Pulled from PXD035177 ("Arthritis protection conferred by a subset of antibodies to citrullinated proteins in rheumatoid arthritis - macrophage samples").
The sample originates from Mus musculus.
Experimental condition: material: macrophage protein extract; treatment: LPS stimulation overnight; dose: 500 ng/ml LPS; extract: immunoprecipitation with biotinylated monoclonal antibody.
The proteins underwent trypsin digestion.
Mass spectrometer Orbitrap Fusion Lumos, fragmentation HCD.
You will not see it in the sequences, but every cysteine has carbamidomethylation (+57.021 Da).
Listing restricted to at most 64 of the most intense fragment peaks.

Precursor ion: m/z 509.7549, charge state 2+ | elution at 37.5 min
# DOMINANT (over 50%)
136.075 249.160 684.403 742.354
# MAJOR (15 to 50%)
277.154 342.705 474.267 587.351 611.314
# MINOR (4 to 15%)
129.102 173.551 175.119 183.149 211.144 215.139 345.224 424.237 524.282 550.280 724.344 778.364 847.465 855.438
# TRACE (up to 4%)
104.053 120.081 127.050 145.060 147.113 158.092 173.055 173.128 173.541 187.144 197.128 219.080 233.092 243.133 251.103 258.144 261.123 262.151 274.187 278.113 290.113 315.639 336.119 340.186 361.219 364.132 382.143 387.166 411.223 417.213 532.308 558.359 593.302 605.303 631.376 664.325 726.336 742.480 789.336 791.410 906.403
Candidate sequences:
- YIMSYVSR (prob. 99%)
PTMs: none
Molecular formula: C46H71N11O13S
Precursor error: -0.1 ppm
Explained intensity: 54%
Bonds covered: 7 of 7
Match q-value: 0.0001
From protein: Unconventional myosin-Ie (Myo1e, E9Q634)
Position in protein: 124-131
Protein's organism: Mus musculus
Measured neutral mass: 1017.495 Da
Identified fragments:
imm(M): 104.053
imm(Y): 136.075
y1-NH3: 158.092
y1: 175.119
internal-MS: 219.080
internal-SY-H2O: 233.092
a2: 249.160
internal-SY: 251.103
y2: 262.151
b2: 277.154
y3: 361.219
internal-MSY-H2O: 364.132
internal-MSY: 382.143
y4: 524.282
y5-H2O: 593.302
y5: 611.314
y6-H2O: 724.344
y6: 742.354
y7: 855.438
Probable second peptide in the scan: GDYPLEAVR (2+, m/z 510.26): b2 173.055, y2 274.187, b3 336.119, y3 345.224, y4 474.267, y5 587.351, y6 684.403, y7 847.465